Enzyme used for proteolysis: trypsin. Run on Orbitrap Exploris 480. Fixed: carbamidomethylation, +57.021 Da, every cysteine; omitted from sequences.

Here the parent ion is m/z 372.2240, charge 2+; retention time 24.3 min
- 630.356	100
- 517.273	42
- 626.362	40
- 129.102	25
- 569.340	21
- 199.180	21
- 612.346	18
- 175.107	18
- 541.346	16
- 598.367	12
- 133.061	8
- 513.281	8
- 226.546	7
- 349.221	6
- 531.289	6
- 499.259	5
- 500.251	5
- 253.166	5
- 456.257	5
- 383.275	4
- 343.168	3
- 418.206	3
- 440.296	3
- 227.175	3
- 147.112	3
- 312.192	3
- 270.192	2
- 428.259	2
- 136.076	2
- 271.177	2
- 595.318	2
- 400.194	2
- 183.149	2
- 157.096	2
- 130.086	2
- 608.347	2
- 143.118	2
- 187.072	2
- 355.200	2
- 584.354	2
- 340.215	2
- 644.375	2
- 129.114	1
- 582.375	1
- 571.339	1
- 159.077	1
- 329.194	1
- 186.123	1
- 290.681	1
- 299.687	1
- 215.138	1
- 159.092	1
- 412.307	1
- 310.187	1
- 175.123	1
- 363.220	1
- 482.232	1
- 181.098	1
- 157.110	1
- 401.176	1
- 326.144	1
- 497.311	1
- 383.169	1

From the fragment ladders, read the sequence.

The neutral mass is 742.433 Da for the 2+ precursor at m/z 372.2240.

The y series goes from the C-terminus, and its starting value is water plus a proton (19.018):
y(n) 175.107: +156.089 = maybe R, or G + V; order not shown
y(n) 517.273: +342.166 = maybe R + W; order not shown
y(n) 630.356: +113.083 = L/I
Remaining mass between the last y ion and MH+: 113.08 = L/I

b series read N-terminus first; origin at a proton (1.007):
b2 227.175: +226.168 = tentatively L/I + L/I
b3 383.275: +156.100 = R
b4 440.296: +57.021 = G
b5 569.340: +129.044 = E
b6 626.362: +57.022 = G
MH+ - H2O - last b ion: 99.07 = V

Peptide matched to the spectrum: ILRGEGV, computed mass 742.434 Da. These steps cannot tell L from I.

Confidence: high, 98%
Fragment assignments: 175.11 = y2, 517.27 = y5, 630.36 = y6, 227.18 = b2, 383.28 = b3, 440.30 = b4, 569.34 = b5, 626.36 = b6, 157.10 = y2-18, 499.26 = y5-18, 500.25 = y5-17, 612.35 = y6-18, 608.35 = b6-18, 199.18 = a2, 541.35 = a5, 598.37 = a6, 363.22 = parent-18^2, 159.08 = int(GE-28), 187.07 = int(GE), 270.19 = int(LR), 400.19 = int(RGEG), 456.26 = int(LRGE), 129.11 = imm R